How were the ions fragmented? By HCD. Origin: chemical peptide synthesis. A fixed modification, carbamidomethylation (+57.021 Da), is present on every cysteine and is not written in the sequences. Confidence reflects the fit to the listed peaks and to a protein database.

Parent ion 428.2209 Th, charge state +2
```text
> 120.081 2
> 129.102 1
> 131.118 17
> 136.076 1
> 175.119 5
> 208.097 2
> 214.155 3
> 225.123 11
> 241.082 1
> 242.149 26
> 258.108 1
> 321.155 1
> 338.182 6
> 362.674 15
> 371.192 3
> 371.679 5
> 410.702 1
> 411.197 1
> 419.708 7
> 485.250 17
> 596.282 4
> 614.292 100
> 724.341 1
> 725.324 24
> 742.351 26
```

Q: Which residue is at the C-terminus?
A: It is arginine (R).

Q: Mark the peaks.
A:
y1 +R 175.12
y2 +Y 338.18
y3 +F 485.25
y4 +E 614.29
y5 +Q 742.35
y5^2 371.68
b2 +LQ 242.15
b3 +E 371.19
y2-NH3 321.16
y4-H2O 596.28
y5-H2O 724.34
y5-NH3 725.32
y5-H2O^2 362.67
b2-NH3 225.12
a2 214.16
precursor-NH3^2 419.71
internal QE 258.11
imm(F) 120.08
imm(Y) 136.08

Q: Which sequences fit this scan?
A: LQEFYR
P(correct): 99%

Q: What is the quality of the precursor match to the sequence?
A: The calculated m/z comes out at 428.2216, for an error of -1.6 ppm.